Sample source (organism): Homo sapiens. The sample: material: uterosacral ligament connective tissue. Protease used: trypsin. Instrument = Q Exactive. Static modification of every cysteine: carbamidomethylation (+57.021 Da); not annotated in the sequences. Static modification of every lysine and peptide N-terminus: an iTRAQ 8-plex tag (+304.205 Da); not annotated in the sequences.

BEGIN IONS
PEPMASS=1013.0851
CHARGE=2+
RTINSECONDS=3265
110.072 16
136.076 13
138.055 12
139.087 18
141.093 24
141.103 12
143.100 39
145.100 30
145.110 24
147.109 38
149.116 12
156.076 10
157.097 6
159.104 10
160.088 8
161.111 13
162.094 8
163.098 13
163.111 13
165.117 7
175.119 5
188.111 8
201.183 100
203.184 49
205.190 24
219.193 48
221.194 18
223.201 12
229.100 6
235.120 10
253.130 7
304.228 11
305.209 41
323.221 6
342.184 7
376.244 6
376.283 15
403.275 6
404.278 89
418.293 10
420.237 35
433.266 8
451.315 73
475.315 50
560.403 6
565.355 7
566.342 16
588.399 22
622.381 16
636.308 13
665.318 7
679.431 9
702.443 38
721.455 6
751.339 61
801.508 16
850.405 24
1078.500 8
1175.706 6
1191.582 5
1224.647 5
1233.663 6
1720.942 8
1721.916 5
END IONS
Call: VALNVSCANLLDK
Reliability: 99%
Elemental formula: C74[13C]14H153N23[15N]2O26S | Monoisotopic mass: 2024.1550 Da | Precursor error: +0.3 ppm | Bonds covered: 8 of 12 | From protein: Copine-3 (CPNE3, O75131) | Protein's organism: Homo sapiens | Neutral mass: 2024.156 Da
Annotation: whole tag at 305.209 | a1+ at 376.283 | b1+ at 404.278 | y1+ at 451.315 | b2+ at 475.315 | a3+ at 560.403 | y2+ at 566.342 | b3+ at 588.399 | y3+ at 679.431 | b4+ at 702.443 | b5+ at 801.508 | y8+ at 1224.647